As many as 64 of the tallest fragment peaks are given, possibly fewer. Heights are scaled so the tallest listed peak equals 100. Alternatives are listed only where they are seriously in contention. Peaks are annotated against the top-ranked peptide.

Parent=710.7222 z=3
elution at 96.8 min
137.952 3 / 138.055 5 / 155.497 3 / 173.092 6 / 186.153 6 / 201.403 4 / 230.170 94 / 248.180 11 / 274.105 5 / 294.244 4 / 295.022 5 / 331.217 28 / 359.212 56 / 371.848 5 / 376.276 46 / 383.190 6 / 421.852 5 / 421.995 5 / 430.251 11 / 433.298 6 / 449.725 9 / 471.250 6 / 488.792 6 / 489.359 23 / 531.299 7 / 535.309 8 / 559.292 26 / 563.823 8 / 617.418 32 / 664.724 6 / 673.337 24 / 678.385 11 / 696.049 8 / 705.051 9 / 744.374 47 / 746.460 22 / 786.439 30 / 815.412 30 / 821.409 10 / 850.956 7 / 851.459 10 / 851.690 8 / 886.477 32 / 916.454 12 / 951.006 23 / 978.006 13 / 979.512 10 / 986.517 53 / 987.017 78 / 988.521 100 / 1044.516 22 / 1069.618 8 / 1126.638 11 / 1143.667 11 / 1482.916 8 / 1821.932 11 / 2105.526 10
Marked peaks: y(1) +K(+229.16) at 376.276, y(2) +L at 489.359, y(3) +Q at 617.418, y(4) +E at 746.460, y(8) at 1143.667, y(14)^2+ at 786.439, y(15)^2+ +E at 850.956, y(16)^2+ +A at 886.477, b(1) +(+229.16)-E at 359.212, b(2) +A at 430.251, b(3) +E at 559.292, b(5) +GG at 673.337, b(6) +A at 744.374, b(7) +A at 815.412, b(8) +T at 916.454, b(10) +AG at 1044.516, b(15)^2+ at 821.409, y(7)-NH3 at 1069.618, y(7)-NH3^2+ at 535.309, y(8)-NH3 at 1126.638, y(8)-NH3^2+ at 563.823, a(1) at 331.217, a(3) at 531.299, precursor-NH3^3+ at 705.051, internal AT at 173.092, cleaved tag at 230.170, y(15)^2+ isotope at 851.459
Candidates:
* (+229.16)-EAEGGAATAGPSREQLK(+229.16): 0.99
Formula: C84[13C]8H154N24[15N]2O31
Explained intensity: 59%
Backbone bonds with an ion: 13 of 16
Source protein: Vacuolar protein sorting-associated protein 18 homolog (VPS18, Q9P253)
Location: 917-933
Species: Homo sapiens
Neutral mass: 2129.145 Da
Order taken from the database: P11-R13

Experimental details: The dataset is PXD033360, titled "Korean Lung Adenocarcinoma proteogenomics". Sampled organism(s): Homo sapiens. The sample: material: lung tissue; clinical group: never-smoker lung adenocarcinoma without EGFR or ALK alteration; extract: tryptic peptides, high-pH reversed-phase fraction, global proteome; fraction: 18. Peptides were generated by digestion with trypsin. The fragmentation method was HCD, and the measurements were made on Q Exactive.